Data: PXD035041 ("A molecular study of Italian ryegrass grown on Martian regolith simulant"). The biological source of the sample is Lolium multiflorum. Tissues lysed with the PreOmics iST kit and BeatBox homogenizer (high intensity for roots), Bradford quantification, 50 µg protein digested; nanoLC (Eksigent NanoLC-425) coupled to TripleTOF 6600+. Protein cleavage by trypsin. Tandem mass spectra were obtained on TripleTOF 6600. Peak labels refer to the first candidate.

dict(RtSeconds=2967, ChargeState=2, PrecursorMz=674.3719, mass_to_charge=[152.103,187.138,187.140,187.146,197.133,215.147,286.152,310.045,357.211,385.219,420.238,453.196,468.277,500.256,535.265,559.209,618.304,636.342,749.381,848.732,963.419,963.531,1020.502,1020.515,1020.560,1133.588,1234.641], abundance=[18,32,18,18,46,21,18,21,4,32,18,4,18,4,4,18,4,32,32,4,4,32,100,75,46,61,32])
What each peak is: 187.15 a(2), 197.13 b(2)-H2O, 215.15 b(2), 420.24 y(4), 500.26 b(5), 535.27 y(5), 618.30 y(6)-H2O, 636.34 y(6), 749.38 y(7), 963.53 y(9), 1020.52 y(10), 1133.59 y(11), 1234.64 y(12)
Possible identities:
1) ITIGDVLTDATTK (almost certain)
PTMs: none; Calculated mass: 1346.7293 Da; Precursor mass error: -0.0 ppm; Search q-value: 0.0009